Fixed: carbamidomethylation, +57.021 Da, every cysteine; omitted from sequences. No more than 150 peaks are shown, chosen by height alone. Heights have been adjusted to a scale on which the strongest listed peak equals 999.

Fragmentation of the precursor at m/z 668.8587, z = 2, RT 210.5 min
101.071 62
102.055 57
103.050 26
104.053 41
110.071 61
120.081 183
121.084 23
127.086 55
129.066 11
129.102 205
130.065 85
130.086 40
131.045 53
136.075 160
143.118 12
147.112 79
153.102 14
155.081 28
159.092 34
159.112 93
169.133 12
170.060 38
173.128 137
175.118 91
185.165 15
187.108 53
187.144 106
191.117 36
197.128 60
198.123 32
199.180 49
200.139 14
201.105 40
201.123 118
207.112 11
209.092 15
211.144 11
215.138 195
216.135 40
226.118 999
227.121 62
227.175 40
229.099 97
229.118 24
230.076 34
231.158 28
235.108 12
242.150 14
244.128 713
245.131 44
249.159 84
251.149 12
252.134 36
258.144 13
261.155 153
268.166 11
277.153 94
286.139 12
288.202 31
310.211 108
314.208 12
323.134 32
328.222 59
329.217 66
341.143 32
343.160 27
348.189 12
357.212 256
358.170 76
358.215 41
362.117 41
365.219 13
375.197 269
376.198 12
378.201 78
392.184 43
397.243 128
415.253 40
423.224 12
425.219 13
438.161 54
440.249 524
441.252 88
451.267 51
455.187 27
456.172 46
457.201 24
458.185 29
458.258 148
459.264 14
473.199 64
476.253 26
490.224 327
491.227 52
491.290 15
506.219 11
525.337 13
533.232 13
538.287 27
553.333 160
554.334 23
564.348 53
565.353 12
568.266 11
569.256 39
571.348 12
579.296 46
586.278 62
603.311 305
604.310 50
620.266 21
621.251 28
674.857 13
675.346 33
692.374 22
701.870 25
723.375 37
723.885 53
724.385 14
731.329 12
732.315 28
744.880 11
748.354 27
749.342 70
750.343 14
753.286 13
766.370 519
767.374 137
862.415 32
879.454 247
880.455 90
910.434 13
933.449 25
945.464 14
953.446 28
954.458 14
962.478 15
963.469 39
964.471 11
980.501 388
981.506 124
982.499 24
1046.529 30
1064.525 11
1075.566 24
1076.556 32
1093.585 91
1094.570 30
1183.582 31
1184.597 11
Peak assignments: 147.11 (y1), 261.16 (y2), 375.20 (y3), 490.22 (y4), 603.31 (y5), 766.37 (y6), 879.45 (y7), 980.50 (y8), 1093.59 (y9), 131.05 (b1), 244.13 (b2), 357.21 (b3), 458.26 (b4), 571.35 (b5), 1076.56 (b9), 129.10 (y1-H2O), 130.09 (y1-NH3), 358.17 (y3-NH3), 473.20 (y4-NH3), 586.28 (y5-NH3), 748.35 (y6-H2O), 749.34 (y6-NH3), 963.47 (y8-NH3), 1075.57 (y9-H2O), 538.29 (y9-H2O²⁺), 226.12 (b2-H2O), 440.25 (b4-H2O), 553.33 (b5-H2O), 103.05 (a1), 216.14 (a2), 329.22 (a3), 187.14 (internal-LT-CO), 197.13 (internal-LT-H2O), 199.18 (internal-LL-CO), 201.12 (internal-LD-CO), 215.14 (internal-LT), 227.18 (internal-LL), 229.12 (internal-LD), 230.08 (internal-DN), 249.16 (internal-LY-CO), 277.15 (internal-LY), 310.21 (internal-LLT-H2O), 328.22 (internal-LLT), 343.16 (internal-LDN), 378.20 (internal-TLY), 457.20 (internal-LDNN), 506.22 (internal-YLDN), 136.08 (immonium Y), 227.12 (b2-H2O iso1), 245.13 (b2 iso1), 358.22 (b3 iso1), 376.20 (y3 iso1), 441.25 (b4-H2O iso1), 459.26 (b4 iso1), 491.23 (y4 iso1), 554.33 (b5-H2O iso1), 604.31 (y5 iso1), 750.34 (y6-NH3 iso1), 767.37 (y6 iso1), 880.46 (y7 iso1), 964.47 (y8-NH3 iso1), 981.51 (y8 iso1)
Candidates, best first: {"[Carbamyl]-SLLTLYLDNNK": "99%"}
Modified residues: carbamylation on the N-terminus; Chemical formula: C59H97N15O20; Monoisotopic mass: 1335.7034 Da; Explained intensity: 73%; Protein match: Lumican (LUM, P51884); Species: Homo sapiens

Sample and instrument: Species: Homo sapiens. Sequential extraction of vein tissue: 0.5 M NaCl, 0.08% SDS, 4 M guanidine hydrochloride; in-solution tryptic digest; nanoLC-MS/MS on Q Exactive Plus, data-dependent acquisition. The sample: material: saphenous vein tissue; clinical group: normal saphenous vein; extract: 4 M guanidine hydrochloride extract. The spectra were recorded with HCD fragmentation.